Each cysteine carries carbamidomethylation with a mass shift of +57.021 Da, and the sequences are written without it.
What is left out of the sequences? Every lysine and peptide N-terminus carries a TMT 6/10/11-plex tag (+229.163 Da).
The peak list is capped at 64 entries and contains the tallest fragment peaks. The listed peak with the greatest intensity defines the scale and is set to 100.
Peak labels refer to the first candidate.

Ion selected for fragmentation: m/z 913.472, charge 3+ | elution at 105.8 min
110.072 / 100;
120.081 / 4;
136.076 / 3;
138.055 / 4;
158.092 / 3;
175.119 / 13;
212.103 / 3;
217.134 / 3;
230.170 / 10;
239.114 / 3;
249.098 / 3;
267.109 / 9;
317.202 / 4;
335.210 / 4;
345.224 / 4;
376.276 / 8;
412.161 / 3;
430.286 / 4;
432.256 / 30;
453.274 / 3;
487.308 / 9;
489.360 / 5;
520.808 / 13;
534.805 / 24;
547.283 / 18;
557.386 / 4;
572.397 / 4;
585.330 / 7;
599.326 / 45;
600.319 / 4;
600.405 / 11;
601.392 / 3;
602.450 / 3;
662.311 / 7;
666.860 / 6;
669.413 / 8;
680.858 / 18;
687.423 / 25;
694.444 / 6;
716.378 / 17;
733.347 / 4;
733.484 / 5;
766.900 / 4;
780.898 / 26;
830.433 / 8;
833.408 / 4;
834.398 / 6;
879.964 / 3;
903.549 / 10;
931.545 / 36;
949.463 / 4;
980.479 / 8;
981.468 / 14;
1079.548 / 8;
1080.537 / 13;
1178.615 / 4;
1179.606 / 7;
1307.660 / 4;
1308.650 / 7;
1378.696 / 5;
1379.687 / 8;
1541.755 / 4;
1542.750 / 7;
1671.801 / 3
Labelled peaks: 110.072 = imm. H, 599.326 = b9²⁺, 931.545 = b7, 432.256 = y4, 780.898 = b12²⁺, 687.423 = b5, 534.805 = b8²⁺, 680.858 = b10²⁺, 547.283 = y5, 716.378 = b11²⁺, 175.119 = y1, 903.549 = a7, 230.170 = whole tag, 487.308 = b3, 267.109 = int. HE, 980.479 = y9, 1079.548 = y10, 830.433 = b13²⁺, 669.413 = b5-H2O, 1542.750 = y14 isotope, 1378.696 = y13, 317.202 = b1, 1307.660 = y12, 833.408 = y8, 1178.615 = y11, 430.286 = b2, 1541.755 = y14, 345.224 = y3, 120.081 = imm. F, 136.076 = imm. Y, 239.114 = int. HE-CO, 879.964 = b14²⁺, 158.092 = y1-NH3, 249.098 = int. HE-H2O
Proposed peptide: SLGISPFHEYAEVVFTANDSGLR (very strong, 99%)
Elemental formula: C121[13C]4H189N30[15N]O38
Theoretical neutral mass: 2737.3914 Da
Backbone bonds with an ion: 17 of 22
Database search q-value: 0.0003
Organism: Canis lupus
Measured neutral mass: 2737.394 Da
Order not shown by the fragments: I4-S5, P6-F7, T16-N18, G21-L22

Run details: Sample source (organism): Canis lupus familiaris. The sample: material: cerebrospinal fluid. The digesting enzyme was trypsin. Instrument of acquisition: Q Exactive Plus.